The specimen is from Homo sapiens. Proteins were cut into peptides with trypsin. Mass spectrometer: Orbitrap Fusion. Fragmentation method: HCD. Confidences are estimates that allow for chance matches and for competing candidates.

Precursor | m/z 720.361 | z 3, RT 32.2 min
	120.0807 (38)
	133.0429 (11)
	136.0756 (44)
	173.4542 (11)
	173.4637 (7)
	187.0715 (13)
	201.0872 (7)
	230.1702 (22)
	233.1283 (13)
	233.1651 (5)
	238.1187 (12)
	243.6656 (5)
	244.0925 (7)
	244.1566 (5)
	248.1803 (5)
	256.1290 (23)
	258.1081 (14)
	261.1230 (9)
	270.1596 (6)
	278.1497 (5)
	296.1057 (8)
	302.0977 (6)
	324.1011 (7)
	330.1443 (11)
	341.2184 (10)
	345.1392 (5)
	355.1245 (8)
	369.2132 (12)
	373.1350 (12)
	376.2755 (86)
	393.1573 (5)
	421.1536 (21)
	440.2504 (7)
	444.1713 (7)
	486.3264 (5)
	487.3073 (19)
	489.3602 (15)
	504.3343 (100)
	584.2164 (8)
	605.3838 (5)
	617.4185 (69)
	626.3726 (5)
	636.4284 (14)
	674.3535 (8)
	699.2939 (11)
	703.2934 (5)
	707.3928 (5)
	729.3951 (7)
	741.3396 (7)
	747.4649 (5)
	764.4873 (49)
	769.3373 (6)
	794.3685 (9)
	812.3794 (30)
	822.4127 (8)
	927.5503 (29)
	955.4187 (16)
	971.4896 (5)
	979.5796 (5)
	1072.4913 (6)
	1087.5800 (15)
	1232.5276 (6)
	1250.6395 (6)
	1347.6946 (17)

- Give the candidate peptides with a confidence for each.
  1. ADGEAPSALPYC[Carbamidomethyl]YFLQK[TMT6plex] (secure)

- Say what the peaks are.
  immonium F at 120.08 | immonium C(cam) at 133.04 | immonium Y at 136.08 | b2 at 187.07 | internal EA at 201.09 | tag ion at 230.17 | internal PY-CO at 233.13 | internal APS-H2O at 238.12 | b3 at 244.09 | y2-NH3^2 at 244.16 | internal APS at 256.13 | internal GEA at 258.11 | internal PY at 261.12 | internal YC[Carbamidomethyl]-CO at 296.11 | internal DGE at 302.10 | internal YC[Carbamidomethyl] at 324.10 | a4 at 345.14 | b4-H2O at 355.12 | internal PSAL at 369.21 | b4 at 373.14 | y1 at 376.28 | internal PYC[Carbamidomethyl] at 421.15 | b5 at 444.17 | y2-H2O at 486.33 | y2-NH3 at 487.31 | y2 at 504.33 | internal PYC[Carbamidomethyl]Y at 584.22 | y3 at 617.42 | y8^2 at 674.35 | b8 at 699.29 | y4-NH3 at 747.46 | y4 at 764.49 | b9-H2O at 794.37 | b9 at 812.38 | y5 at 927.55 | b11 at 1072.49 | y6 at 1087.58 | b12 at 1232.53 | y7 at 1250.64 | y8 at 1347.69

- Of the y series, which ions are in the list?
  y1, y2, y3, y4, y5, y6, y7 and y8.

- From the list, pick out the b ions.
  b2, b3, b4, b5, b8, b9, b11 and b12.